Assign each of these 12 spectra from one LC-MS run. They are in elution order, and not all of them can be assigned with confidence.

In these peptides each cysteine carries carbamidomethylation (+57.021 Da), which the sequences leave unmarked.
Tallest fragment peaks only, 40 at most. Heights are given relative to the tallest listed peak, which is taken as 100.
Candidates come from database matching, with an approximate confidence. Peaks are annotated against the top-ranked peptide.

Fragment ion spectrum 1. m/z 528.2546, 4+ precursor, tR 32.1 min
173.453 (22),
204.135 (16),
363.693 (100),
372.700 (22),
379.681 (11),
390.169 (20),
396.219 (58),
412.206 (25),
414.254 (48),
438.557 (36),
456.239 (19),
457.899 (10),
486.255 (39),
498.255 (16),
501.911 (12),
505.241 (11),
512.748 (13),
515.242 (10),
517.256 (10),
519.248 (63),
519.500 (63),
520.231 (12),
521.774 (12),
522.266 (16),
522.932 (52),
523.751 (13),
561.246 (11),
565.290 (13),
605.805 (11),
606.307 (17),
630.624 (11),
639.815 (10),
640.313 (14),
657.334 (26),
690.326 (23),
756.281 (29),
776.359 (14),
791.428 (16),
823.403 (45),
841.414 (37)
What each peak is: 486.26 y9++, 521.77 y10++ +A, 565.29 y11++ +S, 657.33 y13++ +PS, 438.56 y13+++, 390.17 b8-H2O++, 561.25 b12-H2O++, 523.75 parent-H2O++++
Interpretation: HTVEN[+0.9840]GTGPSSAPDRGVNGTR 0.50 / none of these 0.50
Neutral mass: 2108.989 Da

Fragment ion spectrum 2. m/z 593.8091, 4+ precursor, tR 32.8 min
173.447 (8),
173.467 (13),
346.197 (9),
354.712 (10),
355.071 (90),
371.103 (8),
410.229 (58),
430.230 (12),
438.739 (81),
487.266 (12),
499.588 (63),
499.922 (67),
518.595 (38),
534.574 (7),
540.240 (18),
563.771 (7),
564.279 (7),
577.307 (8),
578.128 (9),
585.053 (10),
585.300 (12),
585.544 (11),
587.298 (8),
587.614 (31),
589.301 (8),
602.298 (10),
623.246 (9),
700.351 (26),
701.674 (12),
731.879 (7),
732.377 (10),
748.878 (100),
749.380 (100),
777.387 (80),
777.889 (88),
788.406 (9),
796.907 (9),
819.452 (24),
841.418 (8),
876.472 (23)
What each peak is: 700.35 y15++, 748.88 y16++ +P, 499.59 y16+++, 777.39 y17++ +G, 518.60 y17+++, 841.42 y18++ +Q, 701.67 y23+++, 346.20 b7++, 819.45 b8 +Q, 410.23 b8++, 876.47 b9 +G, 438.74 b9++, 487.27 b10++ +P, 577.31 b6-NH3, 430.23 b9-NH3++, 589.30 parent-H2O++++, 499.92 y16+++ 13C, 749.38 y16++ 13C, 777.89 y17++ 13C
Interpretation: IRGPP[+15.9949]GPQGPP[+15.9949]GRP[+15.9949]GQTGAAGTP[+15.9949]GK 0.35 / none of these 0.65
Neutral mass: 2371.207 Da

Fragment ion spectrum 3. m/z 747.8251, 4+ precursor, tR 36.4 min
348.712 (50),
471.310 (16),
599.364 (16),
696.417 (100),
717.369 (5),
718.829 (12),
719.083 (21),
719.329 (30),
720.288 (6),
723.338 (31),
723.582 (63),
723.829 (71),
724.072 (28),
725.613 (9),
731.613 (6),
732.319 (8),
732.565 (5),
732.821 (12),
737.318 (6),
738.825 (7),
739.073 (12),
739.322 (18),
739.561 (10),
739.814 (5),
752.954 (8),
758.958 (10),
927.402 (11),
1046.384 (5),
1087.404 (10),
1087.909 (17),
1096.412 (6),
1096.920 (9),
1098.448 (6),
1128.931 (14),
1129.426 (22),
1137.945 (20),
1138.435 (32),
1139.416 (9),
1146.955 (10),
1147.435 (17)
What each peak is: 471.31 y4, 599.36 y6 +GA, 696.42 y7 +P, 348.71 y7++, 927.40 y25+++, 1096.41 b19++, 1146.96 b20++ +T, 1087.40 b19-H2O++, 1087.91 b19-NH3++, 1137.95 b20-H2O++, 1138.44 b20-NH3++, 723.34 parent-H3PO4++++, 1096.92 b19++ 13C
Interpretation: AHTESCSCSLQQS[+79.9663]PHADNTTPGAPARK 0.25 / AHTESCSCSLQQSPHADNTT[+79.9663]PGAPARK 0.05 / AHTES[+79.9663]CSCSLQQSPHADNTTPGAPARK 0.05 / none of these 0.65
Too few site-determining ions to place the modification firmly.
Neutral mass: 2987.271 Da

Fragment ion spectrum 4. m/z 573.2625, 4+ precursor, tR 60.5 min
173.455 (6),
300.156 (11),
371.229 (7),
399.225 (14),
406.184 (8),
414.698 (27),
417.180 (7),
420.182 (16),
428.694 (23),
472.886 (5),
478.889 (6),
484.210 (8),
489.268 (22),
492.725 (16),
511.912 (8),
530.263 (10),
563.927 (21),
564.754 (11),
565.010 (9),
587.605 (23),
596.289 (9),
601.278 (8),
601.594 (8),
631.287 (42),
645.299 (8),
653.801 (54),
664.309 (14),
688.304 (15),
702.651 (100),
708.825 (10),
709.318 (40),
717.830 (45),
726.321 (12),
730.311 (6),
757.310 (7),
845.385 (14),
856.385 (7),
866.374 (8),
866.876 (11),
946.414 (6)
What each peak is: 489.27 y5, 596.29 y11++, 653.80 y12++ +N[+0.9840], 717.83 y13++ +Q, 478.89 y13+++, 511.91 y14+++ +V, 688.30 y18+++, 726.32 y19+++ +N, 757.31 b6, 856.39 b7 +V, 428.69 b7++, 492.73 b8++ +Q, 708.83 y13-H2O++, 709.32 y13-NH3++, 420.18 b7-NH3++, 484.21 b8-NH3++
Interpretation: LNMHM[+15.9949]NVQN[+0.9840]GKWESDPSGTK 0.45 / LNM[+15.9949]HMNVQN[+0.9840]GKWESDPSGTK 0.45
Too few site-determining ions to place the modification firmly.
Species: Mus musculus
Neutral mass: 2289.021 Da

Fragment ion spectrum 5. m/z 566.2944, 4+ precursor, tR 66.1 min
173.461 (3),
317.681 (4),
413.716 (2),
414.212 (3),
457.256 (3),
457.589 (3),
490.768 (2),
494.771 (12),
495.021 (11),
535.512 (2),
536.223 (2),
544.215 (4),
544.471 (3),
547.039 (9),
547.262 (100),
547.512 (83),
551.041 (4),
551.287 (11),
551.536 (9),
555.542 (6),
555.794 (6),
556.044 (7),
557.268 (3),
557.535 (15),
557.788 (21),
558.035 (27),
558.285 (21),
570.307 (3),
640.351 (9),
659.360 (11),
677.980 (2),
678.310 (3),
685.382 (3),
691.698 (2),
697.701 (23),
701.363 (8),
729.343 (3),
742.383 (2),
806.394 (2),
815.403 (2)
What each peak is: no assignments
Interpretation: no confident match
Neutral mass: 2261.148 Da

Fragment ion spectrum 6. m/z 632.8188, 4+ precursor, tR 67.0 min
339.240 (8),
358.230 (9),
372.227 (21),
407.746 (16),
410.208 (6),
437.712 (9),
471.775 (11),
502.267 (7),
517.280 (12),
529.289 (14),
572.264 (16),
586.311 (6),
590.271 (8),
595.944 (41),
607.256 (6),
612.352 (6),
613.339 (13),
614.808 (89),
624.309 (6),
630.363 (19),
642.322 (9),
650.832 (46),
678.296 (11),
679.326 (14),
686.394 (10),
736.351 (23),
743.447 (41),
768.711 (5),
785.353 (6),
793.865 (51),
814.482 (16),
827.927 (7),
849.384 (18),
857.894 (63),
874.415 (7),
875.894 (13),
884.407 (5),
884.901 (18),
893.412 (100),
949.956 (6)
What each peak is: 607.26 y5, 678.30 y6 +A, 874.42 y8 +PV, 437.71 y8++, 614.81 y11++ +PEK, 410.21 y11+++, 679.33 y12++ +E, 736.35 y13++ +N, 793.87 y14++ +D, 857.89 y15++ +Q, 572.26 y15+++, 893.41 y16++ +A, 595.94 y16+++, 949.96 y17++ +I, 517.28 b4, 630.36 b5 +L, 743.45 b6 +I, 372.23 b6++, 814.48 b7 +A, 407.75 b7++, 471.78 b8++ +Q, 529.29 b9++ +D, 586.31 b10++ +N, 650.83 b11++ +E, 827.93 b14++ +PEK, 785.35 y14-NH3++, 849.38 y15-NH3++, 884.41 y16-H2O++, 884.90 y16-NH3++, 612.35 b5-H2O, 613.34 b5-NH3, 642.32 b11-NH3++, 502.27 internal PYQL
Interpretation: KPYQLIAQDNEPEKPVADS[+27.9949]ETK 0.50 / KPYQLIAQDNEPEKPVADSET[+27.9949]K 0.40
Too few site-determining ions to place the modification firmly.
Species: Mus musculus
Neutral mass: 2527.246 Da

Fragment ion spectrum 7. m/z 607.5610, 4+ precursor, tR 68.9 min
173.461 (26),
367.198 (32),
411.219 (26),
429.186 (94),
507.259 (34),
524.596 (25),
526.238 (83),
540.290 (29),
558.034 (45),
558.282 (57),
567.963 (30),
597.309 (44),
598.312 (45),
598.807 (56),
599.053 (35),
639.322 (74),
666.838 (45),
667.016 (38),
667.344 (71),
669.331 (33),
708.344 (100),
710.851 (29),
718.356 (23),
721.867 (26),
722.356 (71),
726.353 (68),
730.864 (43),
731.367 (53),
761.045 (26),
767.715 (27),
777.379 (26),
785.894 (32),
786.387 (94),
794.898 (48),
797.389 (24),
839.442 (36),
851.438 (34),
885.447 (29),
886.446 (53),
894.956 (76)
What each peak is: 540.29 y4, 669.33 y5 +E, 797.39 y6 +Q, 666.84 y11++, 730.86 y12++ +Q, 794.90 y13++ +Q, 851.44 y14++ +L, 567.96 y14+++, 894.96 y15++ +S, 667.02 y17+++ +PL, 429.19 b4, 526.24 b5 +P, 639.32 b6 +L, 726.35 b7 +S, 839.44 b8 +L, 710.85 b13++, 718.36 b19+++, 761.05 b20+++ +Q, 721.87 y12-H2O++, 722.36 y12-NH3++, 785.89 y13-H2O++, 786.39 y13-NH3++, 886.45 y15-NH3++, 708.34 b7-H2O, 411.22 b8-H2O++, 667.34 y17+++ 13C, 731.37 y12++ 13C
Interpretation: [+43.0058]-GRGDPLSLQQSHTPLQEHQQK 0.55 / none of these 0.45
Neutral mass: 2426.215 Da

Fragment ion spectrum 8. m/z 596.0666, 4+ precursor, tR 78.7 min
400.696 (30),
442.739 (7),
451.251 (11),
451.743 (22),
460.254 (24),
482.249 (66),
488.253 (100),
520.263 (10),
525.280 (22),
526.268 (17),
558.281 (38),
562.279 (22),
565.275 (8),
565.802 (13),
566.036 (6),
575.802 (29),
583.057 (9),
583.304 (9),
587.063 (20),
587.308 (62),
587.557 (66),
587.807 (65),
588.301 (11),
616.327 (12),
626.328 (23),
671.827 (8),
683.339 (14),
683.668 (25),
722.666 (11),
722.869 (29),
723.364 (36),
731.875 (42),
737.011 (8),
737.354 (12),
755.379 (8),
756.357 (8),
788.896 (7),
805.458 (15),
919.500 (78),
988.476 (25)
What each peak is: 525.28 y9++, 575.80 y10++ +T, 626.33 y11++ +T, 731.88 y13++ +PN, 488.25 y13+++, 788.90 y14++ +N, 526.27 y14+++, 805.46 b7, 919.50 b8 +N, 460.25 b8++, 565.80 b10++ +PN, 616.33 b11++ +T, 722.87 y13-H2O++, 723.36 y13-NH3++, 451.25 b8-H2O++, 451.74 b8-NH3++
Interpretation: STAR[+28.0313]FTLNPNTTGVQNPHIER 0.35 / none of these 0.65
Neutral mass: 2380.237 Da

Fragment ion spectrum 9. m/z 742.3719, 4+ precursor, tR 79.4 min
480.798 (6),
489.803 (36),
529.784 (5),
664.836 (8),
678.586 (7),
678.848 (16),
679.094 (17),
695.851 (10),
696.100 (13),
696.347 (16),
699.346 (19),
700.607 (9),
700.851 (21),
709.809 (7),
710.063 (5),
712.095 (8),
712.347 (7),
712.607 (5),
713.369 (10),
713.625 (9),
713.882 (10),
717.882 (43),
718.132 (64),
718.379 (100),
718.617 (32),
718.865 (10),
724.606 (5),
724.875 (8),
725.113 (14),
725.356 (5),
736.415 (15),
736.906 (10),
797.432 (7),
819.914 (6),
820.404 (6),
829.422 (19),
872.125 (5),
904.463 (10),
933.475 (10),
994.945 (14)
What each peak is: 489.80 y8++, 736.42 y13++, 819.91 y14++ +S[+79.9663], 829.42 y23+++, 904.46 y25+++ +PQ, 933.48 y26+++ +S, 664.84 b14++, 994.95 b20++, 480.80 y8-H2O++, 699.35 b15-H3PO4++, 717.88 parent-H3PO4++++, 718.13 parent-H3PO4++++ 13C, 718.38 parent-H3PO4++++ 13C2
Interpretation: APSPQPGLGSIHADS[+79.9663]PPSPDPIRPPSRR 0.40 / none of these 0.60
Neutral mass: 2965.458 Da

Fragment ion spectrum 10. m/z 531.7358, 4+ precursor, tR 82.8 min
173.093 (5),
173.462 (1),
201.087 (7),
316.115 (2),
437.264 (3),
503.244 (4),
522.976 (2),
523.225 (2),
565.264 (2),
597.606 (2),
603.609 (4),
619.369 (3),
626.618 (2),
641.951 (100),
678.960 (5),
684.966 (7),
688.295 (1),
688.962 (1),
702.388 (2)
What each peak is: 603.61 y15+++, 641.95 y16+++ +D, 684.97 y17+++ +E, 201.09 b2 +AE, 316.12 b3 +D, 173.09 a2
Interpretation: AEDSGEYHCVYHFVS[+27.9949]APK 0.20 / AEDS[+27.9949]GEYHCVYHFVSAPK 0.15 / none of these 0.65
Too few site-determining ions to place the modification firmly.
Neutral mass: 2122.914 Da

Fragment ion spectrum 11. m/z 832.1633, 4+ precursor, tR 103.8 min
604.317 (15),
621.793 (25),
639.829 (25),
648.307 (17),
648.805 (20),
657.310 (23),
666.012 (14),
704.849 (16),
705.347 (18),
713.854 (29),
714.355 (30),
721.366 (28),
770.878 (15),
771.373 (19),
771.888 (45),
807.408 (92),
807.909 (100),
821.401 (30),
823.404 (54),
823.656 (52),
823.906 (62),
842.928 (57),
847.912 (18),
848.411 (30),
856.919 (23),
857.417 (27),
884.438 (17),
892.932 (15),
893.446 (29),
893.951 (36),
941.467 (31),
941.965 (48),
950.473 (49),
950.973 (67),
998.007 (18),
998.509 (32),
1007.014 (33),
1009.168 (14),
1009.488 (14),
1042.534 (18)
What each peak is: 604.32 y9++, 639.83 y10++ +A, 721.37 y11++ +Y, 771.89 y12++ +T, 807.41 y13++ +A, 842.93 y14++ +A, 893.45 y15++ +T, 950.47 y16++ +N, 1007.01 y17++ +L, 1042.53 y18++ +A, 621.79 b10++, 657.31 b11++ +A, 713.85 b12++ +L, 770.88 b13++ +N, 821.40 b14++ +T, 856.92 b15++ +A, 884.44 y15-H2O++, 941.47 y16-H2O++, 941.97 y16-NH3++, 998.01 y17-H2O++, 998.51 y17-NH3++, 648.31 b11-H2O++, 648.81 b11-NH3++, 704.85 b12-H2O++, 705.35 b12-NH3++, 847.91 b15-H2O++, 848.41 b15-NH3++, 714.36 b12++ 13C, 771.37 b13++ 13C, 807.91 y13++ 13C, 857.42 b15++ 13C, 893.95 y15++ 13C, 950.97 y16++ 13C
Interpretation: STLTYQRN[+0.9840]NYALNTAATYAEPYRPVQYR 0.45 / STLTYQRNN[+0.9840]YALNTAATYAEPYRPVQYR 0.25 / STLTYQ[+0.9840]RNNYALNTAATYAEPYRPVQYR 0.10 / none of these 0.20
Too few site-determining ions to place the modification firmly.
Species: Mus musculus
Neutral mass: 3324.624 Da

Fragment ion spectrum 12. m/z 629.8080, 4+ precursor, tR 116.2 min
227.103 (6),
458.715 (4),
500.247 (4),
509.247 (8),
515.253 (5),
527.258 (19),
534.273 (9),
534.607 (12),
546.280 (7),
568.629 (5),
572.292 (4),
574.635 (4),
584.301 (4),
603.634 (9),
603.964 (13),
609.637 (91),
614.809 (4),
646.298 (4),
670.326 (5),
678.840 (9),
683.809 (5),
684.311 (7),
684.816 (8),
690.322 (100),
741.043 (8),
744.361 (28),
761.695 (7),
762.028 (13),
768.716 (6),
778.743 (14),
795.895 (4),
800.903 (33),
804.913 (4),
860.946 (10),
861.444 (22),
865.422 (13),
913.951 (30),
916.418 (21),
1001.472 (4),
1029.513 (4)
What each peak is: 500.25 y4, 546.28 y9++, 614.81 y10++ +H, 678.84 y11++ +Q, 744.36 y12++ +M, 800.90 y13++ +L, 534.27 y13+++, 865.42 y14++ +E, 913.95 y15++ +P, 609.64 y15+++, 527.26 b4, 690.32 b5 +Y, 916.42 b7 +PE, 458.72 b7++, 515.25 b8++ +L, 761.70 b18+++, 670.33 y11-NH3++, 509.25 b4-H2O, 227.10 internal PE, 534.61 y13+++ 13C, 762.03 b18+++ 13C
Interpretation: [+43.0058]-ERPTYPELMQHPFFTVHESK 0.75 / none of these 0.25
Neutral mass: 2515.203 Da

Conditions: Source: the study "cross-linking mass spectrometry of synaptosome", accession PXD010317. The sample was taken from Mus musculus. Sample conditions: run type: fraction series; strain: C57BL/6; material: cerebellum; extract: synaptosome fraction; treatment: DSSO cross-linking; fraction: SCX fraction 18. The enzyme used for digestion was trypsin. Instrument and fragmentation method: LTQ Orbitrap Elite, CID.